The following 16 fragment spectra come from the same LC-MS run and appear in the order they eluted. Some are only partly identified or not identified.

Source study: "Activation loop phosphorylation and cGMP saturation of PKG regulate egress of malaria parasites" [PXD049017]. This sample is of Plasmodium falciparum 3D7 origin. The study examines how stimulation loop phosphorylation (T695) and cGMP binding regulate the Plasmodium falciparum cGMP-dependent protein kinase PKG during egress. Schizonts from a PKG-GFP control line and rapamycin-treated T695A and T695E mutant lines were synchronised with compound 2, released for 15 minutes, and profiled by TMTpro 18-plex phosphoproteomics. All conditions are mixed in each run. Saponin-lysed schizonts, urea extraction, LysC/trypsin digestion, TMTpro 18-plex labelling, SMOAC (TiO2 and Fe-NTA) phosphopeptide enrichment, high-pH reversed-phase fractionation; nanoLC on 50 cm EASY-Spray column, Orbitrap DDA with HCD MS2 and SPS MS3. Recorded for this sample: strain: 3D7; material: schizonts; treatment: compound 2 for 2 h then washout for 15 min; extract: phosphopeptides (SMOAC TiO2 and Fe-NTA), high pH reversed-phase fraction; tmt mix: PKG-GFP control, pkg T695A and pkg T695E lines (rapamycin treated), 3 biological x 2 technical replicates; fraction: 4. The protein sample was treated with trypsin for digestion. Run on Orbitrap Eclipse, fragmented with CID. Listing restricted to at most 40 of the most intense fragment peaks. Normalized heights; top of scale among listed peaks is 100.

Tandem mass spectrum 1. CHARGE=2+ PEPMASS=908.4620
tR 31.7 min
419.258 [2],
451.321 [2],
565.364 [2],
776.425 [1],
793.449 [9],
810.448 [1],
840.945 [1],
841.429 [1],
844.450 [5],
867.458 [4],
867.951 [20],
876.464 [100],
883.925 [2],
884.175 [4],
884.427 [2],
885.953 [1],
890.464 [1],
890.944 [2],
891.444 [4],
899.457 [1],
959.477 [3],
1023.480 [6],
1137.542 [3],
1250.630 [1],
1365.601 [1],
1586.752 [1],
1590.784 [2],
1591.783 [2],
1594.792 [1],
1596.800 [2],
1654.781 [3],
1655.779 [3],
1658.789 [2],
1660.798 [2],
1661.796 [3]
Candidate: [TMTpro]-NM[Oxidation]LNDDNNNK[TMTpro] - 99%
Molecular formula: C61[13C]14H124N18[15N]4O27S
Calculated mass: 1814.9078 Da
Mass error: +0.9 ppm
Peak assignments: 419.26 [b1], 451.32 [y1], 565.36 [y2], 776.43 [y4-NH3], 793.45 [y4], 844.45 [b5-CH4SO], 876.46 [precursor-CH4SO 2+], 890.46 [y5-H2O], 891.44 [y5-NH3], 899.46 [precursor-H2O 2+], 959.48 [b6-CH4SO], 1023.48 [b6], 1137.54 [y7], 1250.63 [y8], 1365.60 [b9]

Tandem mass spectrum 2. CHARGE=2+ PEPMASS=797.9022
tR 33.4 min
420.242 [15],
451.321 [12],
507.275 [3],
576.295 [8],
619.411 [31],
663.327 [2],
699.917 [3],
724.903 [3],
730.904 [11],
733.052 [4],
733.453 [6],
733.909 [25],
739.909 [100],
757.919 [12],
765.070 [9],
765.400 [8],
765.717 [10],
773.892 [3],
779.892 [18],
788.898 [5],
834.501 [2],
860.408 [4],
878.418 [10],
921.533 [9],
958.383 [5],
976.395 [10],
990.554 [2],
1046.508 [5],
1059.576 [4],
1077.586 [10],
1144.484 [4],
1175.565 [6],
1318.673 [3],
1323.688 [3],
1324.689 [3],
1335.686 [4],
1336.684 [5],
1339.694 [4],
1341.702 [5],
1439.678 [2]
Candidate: [TMTpro]-DSS[Phospho]STNPAK[TMTpro] - 95%
Molecular formula: C51[13C]14H110N13[15N]4O26P
Calculated mass: 1593.7897 Da
Mass error: +0.1 ppm
Peak assignments: 420.24 [b1], 451.32 [y1], 507.28 [b2], 576.30 [b3-H3PO4], 619.41 [y3], 663.33 [b4-H3PO4], 733.45 [y4], 788.90 [precursor-H2O 2+], 834.50 [y5], 878.42 [b6-H3PO4], 921.53 [y6], 958.38 [b6-H2O], 976.40 [b6], 990.55 [y7-H3PO4], 1046.51 [b8-H3PO4], 1077.59 [y8-H3PO4], 1144.48 [b8], 1175.57 [y8]

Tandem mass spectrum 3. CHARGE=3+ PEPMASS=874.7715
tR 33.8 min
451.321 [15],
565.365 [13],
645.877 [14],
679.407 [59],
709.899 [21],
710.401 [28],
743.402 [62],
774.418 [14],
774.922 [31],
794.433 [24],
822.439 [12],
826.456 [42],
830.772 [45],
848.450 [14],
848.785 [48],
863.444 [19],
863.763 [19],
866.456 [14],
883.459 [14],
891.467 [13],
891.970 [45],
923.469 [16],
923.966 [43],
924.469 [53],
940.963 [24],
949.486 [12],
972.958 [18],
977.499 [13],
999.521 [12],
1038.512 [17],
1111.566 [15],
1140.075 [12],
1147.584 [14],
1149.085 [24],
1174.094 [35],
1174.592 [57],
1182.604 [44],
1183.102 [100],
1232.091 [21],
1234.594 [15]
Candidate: [TMTpro]-SHVDK[TMTpro]NEENS[Phospho]DNNK[TMTpro] - 99%
Molecular formula: C87[13C]21H176N25[15N]6O41P
Calculated mass: 2621.2904 Da
Mass error: +0.9 ppm
Peak assignments: 451.32 [y1], 565.37 [y2], 679.41 [y3], 709.90 [b7 2+], 710.40 [b7 2+ isotope], 743.40 [b4], 774.42 [b8 2+], 794.43 [y4], 822.44 [b9-H2O 2+], 891.47 [y10-H3PO4 2+], 923.47 [b11-H3PO4 2+], 977.50 [y6-H3PO4]

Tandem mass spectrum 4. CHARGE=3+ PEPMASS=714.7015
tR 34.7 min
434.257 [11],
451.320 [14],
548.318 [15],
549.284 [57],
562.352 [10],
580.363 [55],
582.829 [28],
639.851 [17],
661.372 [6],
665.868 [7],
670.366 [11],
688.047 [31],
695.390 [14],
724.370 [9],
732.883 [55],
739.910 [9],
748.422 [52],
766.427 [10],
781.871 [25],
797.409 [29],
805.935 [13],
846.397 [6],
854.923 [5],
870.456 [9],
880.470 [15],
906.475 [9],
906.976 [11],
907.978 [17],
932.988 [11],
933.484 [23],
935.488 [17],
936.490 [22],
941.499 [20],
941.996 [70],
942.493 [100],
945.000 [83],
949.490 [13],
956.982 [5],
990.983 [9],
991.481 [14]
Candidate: [TMTpro]-EDNK[TMTpro]S[Phospho]NADEK[TMTpro] - 99%
Molecular formula: C68[13C]21H148N17[15N]6O34P
Calculated mass: 2141.0823 Da
Mass error: +0.2 ppm
Peak assignments: 434.26 [b1], 451.32 [y1], 548.32 [b4 2+], 549.28 [b2], 562.35 [y2-H2O], 580.36 [y2], 582.83 [b5-H3PO4 2+], 639.85 [b6-H3PO4 2+], 695.39 [y3], 732.88 [b8-H3PO4 2+], 748.42 [y4-H2O], 766.43 [y4], 781.87 [b8 2+], 797.41 [y8 2+], 805.94 [y9-H3PO4 2+], 846.40 [b9 2+], 854.92 [y9 2+], 880.47 [y5], 949.49 [y6-H3PO4]

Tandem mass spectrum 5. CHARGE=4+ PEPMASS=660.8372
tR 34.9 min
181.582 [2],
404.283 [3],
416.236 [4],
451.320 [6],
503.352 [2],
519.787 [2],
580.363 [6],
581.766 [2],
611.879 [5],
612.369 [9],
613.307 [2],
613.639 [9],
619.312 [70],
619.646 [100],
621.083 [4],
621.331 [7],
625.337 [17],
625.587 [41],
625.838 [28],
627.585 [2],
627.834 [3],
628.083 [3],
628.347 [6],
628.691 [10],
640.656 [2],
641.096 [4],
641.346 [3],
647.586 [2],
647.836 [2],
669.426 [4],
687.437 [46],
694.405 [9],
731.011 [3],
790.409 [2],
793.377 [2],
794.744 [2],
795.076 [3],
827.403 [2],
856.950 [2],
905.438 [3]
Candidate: [TMTpro]-VVTT[Phospho]PRQEQEQEHNEK[TMTpro] - 90% / [TMTpro]-VVT[Phospho]TPRQEQEQEHNEK[TMTpro] - 10%
The site of the modification is ambiguous.
Molecular formula: C96[13C]14H181N28[15N]4O40P
Calculated mass: 2639.3202 Da
Mass error: -0.2 ppm
Peak assignments, taking the likeliest candidate: 404.28 [b1], 416.24 [y4 2+], 451.32 [y1], 503.35 [b2], 519.79 [b6 2+], 580.36 [y2], 619.31 [y12 3+], 619.65 [y12 3+ isotope], 687.44 [b4-H3PO4], 694.41 [y3], 793.38 [y10-NH3 2+], 905.44 [b12 2+]

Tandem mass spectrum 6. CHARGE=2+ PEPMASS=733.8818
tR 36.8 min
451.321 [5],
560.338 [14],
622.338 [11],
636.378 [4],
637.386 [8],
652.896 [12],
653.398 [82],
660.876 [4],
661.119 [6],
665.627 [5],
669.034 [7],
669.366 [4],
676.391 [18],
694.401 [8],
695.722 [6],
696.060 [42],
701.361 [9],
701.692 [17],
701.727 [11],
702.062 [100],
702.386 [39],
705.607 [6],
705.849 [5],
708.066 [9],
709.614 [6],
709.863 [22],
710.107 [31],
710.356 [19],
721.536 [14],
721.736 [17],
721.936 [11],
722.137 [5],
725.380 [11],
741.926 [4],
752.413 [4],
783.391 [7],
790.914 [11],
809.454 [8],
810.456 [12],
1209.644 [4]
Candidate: [TMTpro]-SVS[Phospho]PM[Oxidation]NK[TMTpro] - 85% / [TMTpro]-S[Phospho]VSPM[Oxidation]NK[TMTpro] - 5%
The site of the modification is ambiguous.
Molecular formula: C47[13C]14H106N11[15N]4O21PS
Calculated mass: 1465.7497 Da
Mass error: -0.5 ppm
Peak assignments, taking the likeliest candidate: 451.32 [y1], 560.34 [b3-H3PO4], 725.38 [precursor-NH3 2+], 809.45 [y4]

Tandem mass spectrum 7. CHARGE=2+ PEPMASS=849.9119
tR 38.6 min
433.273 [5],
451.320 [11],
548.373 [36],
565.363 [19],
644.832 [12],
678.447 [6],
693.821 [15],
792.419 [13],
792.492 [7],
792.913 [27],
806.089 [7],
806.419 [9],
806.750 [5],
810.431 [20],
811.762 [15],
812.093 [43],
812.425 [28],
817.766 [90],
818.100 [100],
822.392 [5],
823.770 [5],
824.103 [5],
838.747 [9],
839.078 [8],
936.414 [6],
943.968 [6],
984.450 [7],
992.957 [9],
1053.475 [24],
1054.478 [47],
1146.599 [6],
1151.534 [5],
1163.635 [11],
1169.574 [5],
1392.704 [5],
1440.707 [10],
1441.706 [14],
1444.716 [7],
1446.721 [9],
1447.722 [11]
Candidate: [TMTpro]-QNC[Carbamidomethyl]NYS[Phospho]PK[TMTpro] - 90%
Molecular formula: C57[13C]14H114N15[15N]4O24PS
Calculated mass: 1697.8094 Da
Mass error: -0.1 ppm
Peak assignments: 433.27 [b1], 451.32 [y1], 548.37 [y2], 984.45 [b5], 1053.48 [b6-H3PO4]

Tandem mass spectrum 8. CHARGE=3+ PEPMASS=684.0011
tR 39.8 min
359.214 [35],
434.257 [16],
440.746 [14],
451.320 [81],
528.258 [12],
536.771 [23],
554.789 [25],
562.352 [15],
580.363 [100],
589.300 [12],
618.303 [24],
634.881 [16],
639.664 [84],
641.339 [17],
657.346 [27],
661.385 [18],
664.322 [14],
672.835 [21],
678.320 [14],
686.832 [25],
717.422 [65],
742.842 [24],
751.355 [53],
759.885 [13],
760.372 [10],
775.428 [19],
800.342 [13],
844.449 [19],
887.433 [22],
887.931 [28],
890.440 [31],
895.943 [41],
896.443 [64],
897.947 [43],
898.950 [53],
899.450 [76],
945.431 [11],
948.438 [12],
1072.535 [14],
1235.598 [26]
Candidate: [TMTpro]-ELNNS[Phospho]NNYHEK[TMTpro] - 99%
Molecular formula: C72[13C]14H135N20[15N]4O31P
Calculated mass: 2048.9814 Da
Mass error: +0.0 ppm
Peak assignments: 359.21 [y3 2+], 434.26 [b1], 440.75 [y4 2+], 451.32 [y1], 554.79 [y6 2+], 562.35 [y2-H2O], 580.36 [y2], 589.30 [y7-H3PO4 2+], 661.39 [b3], 678.32 [precursor-NH3 3+], 686.83 [b9-H3PO4 2+], 717.42 [y3], 751.36 [b10-H3PO4 2+], 759.89 [y10-H3PO4 2+], 775.43 [b4], 800.34 [b10 2+], 844.45 [b5-H3PO4], 1072.54 [b7-H3PO4], 1235.60 [b8-H3PO4]

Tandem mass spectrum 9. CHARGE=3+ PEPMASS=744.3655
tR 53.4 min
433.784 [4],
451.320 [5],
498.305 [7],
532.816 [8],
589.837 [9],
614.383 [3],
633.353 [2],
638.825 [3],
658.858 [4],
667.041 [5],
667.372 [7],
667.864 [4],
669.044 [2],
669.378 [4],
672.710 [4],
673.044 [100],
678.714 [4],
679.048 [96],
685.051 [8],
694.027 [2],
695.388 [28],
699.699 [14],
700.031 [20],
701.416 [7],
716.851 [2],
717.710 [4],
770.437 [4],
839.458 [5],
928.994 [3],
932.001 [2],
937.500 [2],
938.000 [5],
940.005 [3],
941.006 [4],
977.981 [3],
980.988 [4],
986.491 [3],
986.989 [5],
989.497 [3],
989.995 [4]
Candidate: [TMTpro]-K[TMTpro]EES[Phospho]NSS[Phospho]SYK[TMTpro] - 85% / [TMTpro]-K[TMTpro]EES[Phospho]NS[Phospho]SSYK[TMTpro] - 5%
The site of the modification is ambiguous.
Molecular formula: C71[13C]21H152N16[15N]6O36P2
Calculated mass: 2230.0741 Da
Mass error: +0.2 ppm
Peak assignments, taking the likeliest candidate: 433.78 [b2 2+], 451.32 [y1], 498.31 [b3 2+], 532.82 [b4-H3PO4 2+], 589.84 [b5-H3PO4 2+], 614.38 [y2], 633.35 [b6-H3PO4 2+], 638.83 [b5 2+], 701.42 [y3], 716.85 [b7-H3PO4 2+], 770.44 [y4-H3PO4]

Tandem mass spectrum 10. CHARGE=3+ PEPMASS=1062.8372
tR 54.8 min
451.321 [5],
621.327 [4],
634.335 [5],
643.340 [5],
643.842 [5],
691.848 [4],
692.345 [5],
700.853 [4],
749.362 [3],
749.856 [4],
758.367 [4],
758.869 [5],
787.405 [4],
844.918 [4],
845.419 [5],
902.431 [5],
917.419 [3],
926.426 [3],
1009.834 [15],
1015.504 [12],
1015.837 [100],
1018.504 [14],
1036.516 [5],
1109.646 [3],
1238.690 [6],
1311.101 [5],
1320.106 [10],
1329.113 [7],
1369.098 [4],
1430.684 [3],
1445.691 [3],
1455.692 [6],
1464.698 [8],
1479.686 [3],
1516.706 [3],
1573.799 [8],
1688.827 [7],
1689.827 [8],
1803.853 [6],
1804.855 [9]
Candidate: [TMTpro]-K[TMTpro]NEEEGYDDDTYTS[Phospho]ERDK[TMTpro] - 55% / [TMTpro]-K[TMTpro]NEEEGYDDDT[Phospho]YTSERDK[TMTpro] - 20% / [TMTpro]-K[TMTpro]NEEEGYDDDTYT[Phospho]SERDK[TMTpro] - 15%
The site of the modification is ambiguous.
Peak assignments, taking the likeliest candidate: 451.32 [y1], 643.34 [y8-H3PO4 2+], 643.84 [y8-H3PO4 2+ isotope], 700.85 [y9-H3PO4 2+], 758.37 [y10-H3PO4 2+], 758.87 [y10-H3PO4 2+ isotope], 787.41 [b8 2+], 844.92 [b9 2+], 845.42 [b9 2+ isotope], 902.43 [b10 2+], 1109.65 [b4], 1238.69 [b5], 1573.80 [b8], 1688.83 [b9], 1689.83 [b9 isotope], 1803.85 [b10], 1804.86 [b10 isotope]

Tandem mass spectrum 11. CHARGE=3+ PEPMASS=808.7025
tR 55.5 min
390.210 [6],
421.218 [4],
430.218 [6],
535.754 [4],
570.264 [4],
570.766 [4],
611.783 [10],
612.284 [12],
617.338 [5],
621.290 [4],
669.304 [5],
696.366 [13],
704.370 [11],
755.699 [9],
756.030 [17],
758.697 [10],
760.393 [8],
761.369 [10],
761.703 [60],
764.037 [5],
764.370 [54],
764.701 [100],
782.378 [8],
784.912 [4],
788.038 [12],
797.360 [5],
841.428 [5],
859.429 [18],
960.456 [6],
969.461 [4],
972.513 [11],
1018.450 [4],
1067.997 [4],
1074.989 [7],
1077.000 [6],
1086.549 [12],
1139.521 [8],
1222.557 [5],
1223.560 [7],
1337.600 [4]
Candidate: [TMTpro]-NYNYLNTS[Phospho]NDHSNLSQR - 98%
Molecular formula: C92[13C]7H152N29[15N]2O38P
Calculated mass: 2423.0828 Da
Mass error: +1.2 ppm
Peak assignments: 390.21 [y3], 421.22 [y7 2+], 535.75 [y9 2+], 570.26 [y10-H3PO4 2+], 570.77 [y10-H3PO4 2+ isotope], 617.34 [y5], 696.37 [b3], 704.37 [y6], 841.43 [y7], 859.43 [b4], 972.51 [b5], 1086.55 [b6], 1139.52 [y10-H3PO4]

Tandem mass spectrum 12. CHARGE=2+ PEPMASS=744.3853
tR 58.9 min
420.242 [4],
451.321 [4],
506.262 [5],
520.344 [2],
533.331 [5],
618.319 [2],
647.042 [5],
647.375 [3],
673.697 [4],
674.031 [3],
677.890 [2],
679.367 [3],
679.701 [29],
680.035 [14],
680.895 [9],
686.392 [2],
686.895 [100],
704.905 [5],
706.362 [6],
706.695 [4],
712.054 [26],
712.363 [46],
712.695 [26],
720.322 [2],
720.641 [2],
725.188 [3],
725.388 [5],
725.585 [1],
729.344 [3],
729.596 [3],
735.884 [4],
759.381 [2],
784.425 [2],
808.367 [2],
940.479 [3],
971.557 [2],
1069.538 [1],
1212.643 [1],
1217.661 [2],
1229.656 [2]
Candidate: [TMTpro]-DISYSS[Phospho]K[TMTpro] - 80% / [TMTpro]-DISYS[Phospho]SK[TMTpro] - 5%
The site of the modification is ambiguous.
Peak assignments, taking the likeliest candidate: 420.24 [b1], 451.32 [y1], 520.34 [y2-H3PO4], 533.33 [b2], 618.32 [y2], 735.88 [precursor-NH3 2+]

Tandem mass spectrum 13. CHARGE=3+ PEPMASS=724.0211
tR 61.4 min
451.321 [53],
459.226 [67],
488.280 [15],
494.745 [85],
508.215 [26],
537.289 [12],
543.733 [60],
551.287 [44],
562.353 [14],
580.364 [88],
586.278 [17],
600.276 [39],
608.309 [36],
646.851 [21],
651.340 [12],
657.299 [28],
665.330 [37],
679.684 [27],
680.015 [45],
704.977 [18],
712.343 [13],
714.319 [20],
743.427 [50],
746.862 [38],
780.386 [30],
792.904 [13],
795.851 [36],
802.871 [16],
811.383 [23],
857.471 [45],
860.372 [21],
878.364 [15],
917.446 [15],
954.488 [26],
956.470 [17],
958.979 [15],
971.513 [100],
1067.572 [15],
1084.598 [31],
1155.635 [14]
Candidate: [TMTpro]-NS[Phospho]YEHAINNYEK[TMTpro] - 99%
Molecular formula: C80[13C]14H143N20[15N]4O32P
Calculated mass: 2169.0389 Da
Mass error: +1.2 ppm
Peak assignments: 451.32 [y1], 459.23 [b5-H3PO4 2+], 488.28 [b2-H3PO4], 494.75 [b6-H3PO4 2+], 508.22 [b5 2+], 543.73 [b6 2+], 551.29 [b7-H3PO4 2+], 562.35 [y2-H2O], 580.36 [y2], 600.28 [b7 2+], 608.31 [b8-H3PO4 2+], 646.85 [y8 2+], 651.34 [b3-H3PO4], 657.30 [b8 2+], 665.33 [b9-H3PO4 2+], 714.32 [b9 2+], 743.43 [y3], 746.86 [b10-H3PO4 2+], 780.39 [b4-H3PO4], 792.90 [y10 2+], 795.85 [b10 2+], 811.38 [b11-H3PO4 2+], 857.47 [y4], 860.37 [b11 2+], 878.36 [b4], 917.45 [b5-H3PO4], 954.49 [y5-NH3], 971.51 [y5], 1067.57 [y6-NH3], 1084.60 [y6], 1155.64 [y7]

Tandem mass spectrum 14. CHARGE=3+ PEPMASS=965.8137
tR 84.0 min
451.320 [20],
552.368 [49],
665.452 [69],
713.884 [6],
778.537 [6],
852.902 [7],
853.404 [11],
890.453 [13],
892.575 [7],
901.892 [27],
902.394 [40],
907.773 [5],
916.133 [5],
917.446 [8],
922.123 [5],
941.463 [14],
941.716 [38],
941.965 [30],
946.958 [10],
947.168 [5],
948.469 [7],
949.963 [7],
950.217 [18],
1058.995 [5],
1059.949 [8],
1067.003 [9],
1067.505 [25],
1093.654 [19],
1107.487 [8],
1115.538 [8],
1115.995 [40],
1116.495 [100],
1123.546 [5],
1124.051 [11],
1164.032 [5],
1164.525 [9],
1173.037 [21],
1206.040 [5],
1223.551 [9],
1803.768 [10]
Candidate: [TMTpro]-NEDNIS[Phospho]TSDTQNVSNNIITK[TMTpro] - 45% / [TMTpro]-NEDNISTS[Phospho]DTQNVSNNIITK[TMTpro] - 20% / [TMTpro]-NEDNIST[Phospho]SDTQNVSNNIITK[TMTpro] - 15% / [TMTpro]-NEDNISTSDT[Phospho]QNVSNNIITK[TMTpro] - 10%
The site of the modification is ambiguous.
Peak assignments, taking the likeliest candidate: 451.32 [y1], 552.37 [y2], 665.45 [y3], 778.54 [y4], 890.45 [b5], 892.58 [y5], 1093.65 [y7]

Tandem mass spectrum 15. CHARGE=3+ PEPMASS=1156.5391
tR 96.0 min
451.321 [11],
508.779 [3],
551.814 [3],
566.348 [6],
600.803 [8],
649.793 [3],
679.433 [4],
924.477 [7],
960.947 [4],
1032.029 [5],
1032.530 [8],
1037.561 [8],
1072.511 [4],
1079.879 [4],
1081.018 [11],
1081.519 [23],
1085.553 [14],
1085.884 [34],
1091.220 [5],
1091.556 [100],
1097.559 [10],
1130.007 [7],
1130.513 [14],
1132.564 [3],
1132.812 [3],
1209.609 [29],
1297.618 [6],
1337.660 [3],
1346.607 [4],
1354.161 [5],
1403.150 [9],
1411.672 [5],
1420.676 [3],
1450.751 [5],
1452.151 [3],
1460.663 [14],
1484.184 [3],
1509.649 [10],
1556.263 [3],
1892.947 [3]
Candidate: [TMTpro]-VNNYEIGDGAINNNVYDS[Phospho]DRT[Phospho]IDK[TMTpro] - 90%
Molecular formula: C129[13C]14H227N35[15N]4O56P2
Calculated mass: 3466.5940 Da
Mass error: +0.4 ppm
Peak assignments: 451.32 [y1], 508.78 [y5 2+], 566.35 [y2], 600.80 [y7-H3PO4 2+], 649.79 [y7 2+], 679.43 [y3], 924.48 [b5], 1037.56 [b6], 1081.02 [y16-H3PO4 2+], 1081.52 [y16-H3PO4 2+ isotope], 1130.01 [y16 2+], 1130.51 [y16 2+ isotope], 1209.61 [b8], 1337.66 [b10], 1450.75 [b11]

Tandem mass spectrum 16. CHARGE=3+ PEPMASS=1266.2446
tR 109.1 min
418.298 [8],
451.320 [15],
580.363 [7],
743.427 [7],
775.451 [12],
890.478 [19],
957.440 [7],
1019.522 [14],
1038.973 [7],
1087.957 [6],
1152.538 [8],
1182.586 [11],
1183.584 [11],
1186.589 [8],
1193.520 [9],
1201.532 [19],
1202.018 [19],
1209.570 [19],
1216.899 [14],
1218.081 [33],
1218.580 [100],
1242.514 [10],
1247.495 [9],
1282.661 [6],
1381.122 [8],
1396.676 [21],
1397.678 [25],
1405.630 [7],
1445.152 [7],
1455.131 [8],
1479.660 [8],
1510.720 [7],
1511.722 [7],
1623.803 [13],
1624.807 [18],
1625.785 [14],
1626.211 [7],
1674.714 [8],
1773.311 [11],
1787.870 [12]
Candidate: [TMTpro]-ILEDDEYVDNIYYNNTNNDHQS[Phospho]YEK[TMTpro] - 60% / [TMTpro]-ILEDDEYVDNIYYNNT[Phospho]NNDHQSYEK[TMTpro] - 15% / [TMTpro]-ILEDDEYVDNIYY[Phospho]NNTNNDHQSYEK[TMTpro] - 15% / [TMTpro]-ILEDDEYVDNIY[Phospho]YNNTNNDHQSYEK[TMTpro] - 5%
The site of the modification is ambiguous.
Peak assignments, taking the likeliest candidate: 418.30 [b1], 451.32 [y1], 580.36 [y2], 743.43 [y3], 775.45 [b4], 890.48 [b5], 1019.52 [b6], 1182.59 [b7], 1183.58 [b7 isotope], 1396.68 [b9], 1397.68 [b9 isotope], 1510.72 [b10], 1511.72 [b10 isotope], 1623.80 [b11], 1624.81 [b11 isotope]